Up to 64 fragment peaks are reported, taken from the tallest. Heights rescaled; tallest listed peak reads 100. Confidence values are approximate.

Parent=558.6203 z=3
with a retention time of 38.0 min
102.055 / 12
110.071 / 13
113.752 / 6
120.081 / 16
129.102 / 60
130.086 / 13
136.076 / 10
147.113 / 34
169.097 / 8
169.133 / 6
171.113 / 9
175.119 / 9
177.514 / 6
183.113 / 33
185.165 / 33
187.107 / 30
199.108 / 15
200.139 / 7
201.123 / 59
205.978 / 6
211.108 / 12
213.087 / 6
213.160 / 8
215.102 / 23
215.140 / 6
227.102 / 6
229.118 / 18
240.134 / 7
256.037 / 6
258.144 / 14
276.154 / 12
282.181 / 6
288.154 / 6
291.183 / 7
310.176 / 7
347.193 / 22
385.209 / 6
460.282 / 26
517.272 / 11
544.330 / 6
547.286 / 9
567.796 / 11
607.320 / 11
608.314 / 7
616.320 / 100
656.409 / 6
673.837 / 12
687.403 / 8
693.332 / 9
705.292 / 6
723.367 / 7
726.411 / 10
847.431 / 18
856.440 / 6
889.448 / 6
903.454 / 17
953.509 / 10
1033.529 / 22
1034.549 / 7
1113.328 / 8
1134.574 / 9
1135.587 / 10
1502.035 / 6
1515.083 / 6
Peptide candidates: {"EVVDPTK(cm)C(cam)NLLAEK": "leaning, 75%"}
Measured neutral mass: 1672.839 Da
Assigned peaks:
147.113,y_1
276.154,y_2
347.193,y_3
460.282,y_4
687.403,y_6
847.431,y_7
1033.529,y_8
517.272,y_8^2+
1134.574,y_9
567.796,y_9^2+
616.320,y_10^2+
673.837,y_11^2+
723.367,y_12^2+
229.118,b_2
129.102,y_1-H2O
130.086,y_1-NH3
258.144,y_2-H2O
607.320,y_10-H2O^2+
211.108,b_2-H2O
310.176,b_3-H2O
102.055,a_1
201.123,a_2
171.113,internal PT-CO
187.107,internal VD-CO
199.108,internal PT
213.087,internal DP
215.102,internal VD
288.154,internal TK(cm)
385.209,internal PTK(cm)
1135.587,y_9 iso1

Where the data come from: The study covers Homo sapiens and Mycobacterium tuberculosis H37Rv. Proteolysis was carried out with trypsin. Which instrument? Q Exactive HF-X.